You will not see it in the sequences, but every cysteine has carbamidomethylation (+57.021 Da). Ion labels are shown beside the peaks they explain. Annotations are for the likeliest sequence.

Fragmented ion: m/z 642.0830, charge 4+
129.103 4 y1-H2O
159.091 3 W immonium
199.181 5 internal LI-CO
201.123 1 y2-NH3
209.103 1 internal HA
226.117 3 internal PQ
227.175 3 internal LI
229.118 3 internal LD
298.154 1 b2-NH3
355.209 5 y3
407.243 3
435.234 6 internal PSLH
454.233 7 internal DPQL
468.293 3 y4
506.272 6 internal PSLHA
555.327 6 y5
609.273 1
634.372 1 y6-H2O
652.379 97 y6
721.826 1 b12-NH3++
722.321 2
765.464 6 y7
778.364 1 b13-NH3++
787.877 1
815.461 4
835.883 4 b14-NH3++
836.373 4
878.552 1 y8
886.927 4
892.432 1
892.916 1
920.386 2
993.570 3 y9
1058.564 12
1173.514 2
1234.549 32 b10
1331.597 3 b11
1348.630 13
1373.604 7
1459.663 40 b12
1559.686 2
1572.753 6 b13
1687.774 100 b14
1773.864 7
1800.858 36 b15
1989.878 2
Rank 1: KWAEGEFRDDPQLDLIPSLHAK
Posterior probability: 90%
Molecular formula: C116H177N31O35; Monoisotopic mass: 2564.3023 Da; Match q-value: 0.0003; Precursor neutral mass: 2564.303 Da; Residues whose order the peaks leave open: K1-D10, H20-K22

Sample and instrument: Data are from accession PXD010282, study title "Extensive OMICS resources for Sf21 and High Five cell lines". Species in the dataset: Spodoptera frugiperda and Trichoplusia ni. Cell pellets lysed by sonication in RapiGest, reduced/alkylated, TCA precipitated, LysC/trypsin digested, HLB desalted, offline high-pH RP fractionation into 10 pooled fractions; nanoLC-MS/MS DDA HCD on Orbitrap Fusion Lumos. Recorded for this sample: strain: High Five; material: cells; extract: tryptic peptides, high pH reversed-phase prefractionated; method: MaxQuant Andromeda peak list, HCD FTMS. Digestion of the proteins employed trypsin. Note that fragments of known charge are reported as if singly charged.